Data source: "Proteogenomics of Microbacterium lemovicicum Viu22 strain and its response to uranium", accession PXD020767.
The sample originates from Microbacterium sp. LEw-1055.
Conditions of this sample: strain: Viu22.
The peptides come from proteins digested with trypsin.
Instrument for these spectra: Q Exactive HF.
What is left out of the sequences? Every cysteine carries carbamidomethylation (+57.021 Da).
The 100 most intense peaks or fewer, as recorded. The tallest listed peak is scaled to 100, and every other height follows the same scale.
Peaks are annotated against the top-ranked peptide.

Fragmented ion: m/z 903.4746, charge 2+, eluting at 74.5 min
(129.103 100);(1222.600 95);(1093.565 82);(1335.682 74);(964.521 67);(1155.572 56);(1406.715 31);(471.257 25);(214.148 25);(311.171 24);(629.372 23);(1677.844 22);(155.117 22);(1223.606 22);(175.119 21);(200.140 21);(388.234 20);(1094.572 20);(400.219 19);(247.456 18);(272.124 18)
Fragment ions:
175.12 → y1
388.23 → y4
629.37 → y6
964.52 → y9
1093.57 → y10
1222.60 → y11
1335.68 → y12
1406.72 → y13
1677.84 → y16
200.14 → b2
400.22 → b4
471.26 → b5
311.17 → b3-H2O
272.12 → AEA internal
1094.57 → y10+i
1223.61 → y11+i
Match: KAEAALEEYTAQLAAAR
Confidence: firm
PTMs: none
Chemical formula: C78H128N22O27
Mass error: +1.5 ppm
Share of listed intensity explained: 72%
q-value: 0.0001
Measured neutral mass: 1804.935 Da